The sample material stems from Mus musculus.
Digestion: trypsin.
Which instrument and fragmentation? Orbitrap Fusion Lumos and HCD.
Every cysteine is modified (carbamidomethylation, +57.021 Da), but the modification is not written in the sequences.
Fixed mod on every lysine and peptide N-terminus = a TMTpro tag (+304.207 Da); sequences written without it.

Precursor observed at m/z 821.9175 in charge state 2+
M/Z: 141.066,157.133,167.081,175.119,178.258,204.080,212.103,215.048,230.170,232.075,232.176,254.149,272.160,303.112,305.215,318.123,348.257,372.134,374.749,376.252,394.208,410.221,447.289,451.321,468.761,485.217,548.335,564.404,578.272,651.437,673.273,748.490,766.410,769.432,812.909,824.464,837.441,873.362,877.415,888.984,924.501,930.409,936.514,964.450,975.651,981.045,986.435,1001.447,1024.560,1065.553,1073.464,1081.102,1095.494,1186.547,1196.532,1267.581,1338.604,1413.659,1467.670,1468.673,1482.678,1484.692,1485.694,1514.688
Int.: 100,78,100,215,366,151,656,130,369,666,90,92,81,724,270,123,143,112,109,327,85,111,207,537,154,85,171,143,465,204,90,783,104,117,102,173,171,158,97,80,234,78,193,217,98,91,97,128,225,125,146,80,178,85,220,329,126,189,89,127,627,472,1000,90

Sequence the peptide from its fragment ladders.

The 2+ precursor ion, m/z 821.9175, has neutral mass 1641.820 Da.

y ladder as read from the C-terminus, with water plus a proton (19.018) as the base:
y1 175.119: +156.101 = R
y(n) 578.272: +403.153 = an unresolved gap
y(n) 877.415: +299.143 = an unresolved gap
y(n) 964.450: +87.035 = S
y(n) 1095.494: +131.044 = M
y(n) 1196.532: +101.038 = T
y(n) 1267.581: +71.049 = A
Gap from the last y ion to MH+: 375.25 = A with the terminal +304.21

We read the b series from the N-terminus, starting from a proton (1.007):
b1 376.252: +375.245 = A with the terminal +304.21
b2 447.289: +71.037 = A
b3 548.335: +101.046 = T
b5 766.410: +218.075 = a gap consistent with A + M(+15.99), or M + S
b6 837.441: +71.031 = A
b7 936.514: +99.073 = V
b8 1065.553: +129.039 = E

Result: AATMSAVE[403.153]R, incomplete where a mass is shown.

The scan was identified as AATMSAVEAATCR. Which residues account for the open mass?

AATC[+57.0215] accounts for the 403.153 gap (calc. 403.153).
Whole peptide: calculated 1641.814 Da, measured 1641.820.

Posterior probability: 99%
Peak assignments:
578.27	y5
1267.58	y12
376.25	b1
305.22	cleaved tag
1196.53	y11
964.45	y9
175.12	y1
447.29	b2
936.51	b7
1095.49	y10
837.44	b6
548.34	b3
348.26	a1
1065.55	b8
318.12	y2-NH3
766.41	b5
812.91	p-H2O^2
877.42	y8